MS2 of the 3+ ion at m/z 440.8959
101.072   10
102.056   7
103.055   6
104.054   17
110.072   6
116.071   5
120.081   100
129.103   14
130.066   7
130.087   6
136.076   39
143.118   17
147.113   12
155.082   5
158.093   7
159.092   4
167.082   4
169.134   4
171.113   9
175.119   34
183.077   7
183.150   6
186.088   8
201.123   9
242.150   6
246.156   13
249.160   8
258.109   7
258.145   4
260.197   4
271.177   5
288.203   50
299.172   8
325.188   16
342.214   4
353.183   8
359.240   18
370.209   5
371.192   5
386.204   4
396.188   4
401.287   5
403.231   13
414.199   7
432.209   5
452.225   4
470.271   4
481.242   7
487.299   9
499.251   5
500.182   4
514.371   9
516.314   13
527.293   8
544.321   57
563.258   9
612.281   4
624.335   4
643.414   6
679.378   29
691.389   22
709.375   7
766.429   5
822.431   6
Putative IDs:
- EAGLQMFGQLAR, 99%
Modifications: none; Precursor error: +0.2 ppm; Precursor neutral mass: 1319.666 Da
Peak annotations: y1 +R (175.119), y2 +A (246.156), y3 +L (359.240), y4 +Q (487.299), y5 +G (544.321), y6 +F (691.389), y7 +M (822.431), b3 +EAG (258.109), b4 +L (371.192), b5 +Q (499.251), y1-NH3 (158.093), y3-NH3 (342.214), y4-NH3 (470.271), y5-NH3 (527.293), b2-H2O (183.077), b4-H2O (353.183), b5-H2O (481.242), b6-H2O (612.281), a1 (102.056), int GL-CO (143.118), int GL (171.113), int GQ (186.088), int LQ (242.150), int GLQ (299.172), int AGLQ (370.209), imm Q (101.072), imm M (104.054), imm F (120.081)

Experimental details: organism=Homo sapiens. Experimental condition: material: bladder tissue; method: LC-MS/MS, Q Exactive HF. Digestion was done with trypsin. Fragment ions were generated by HCD.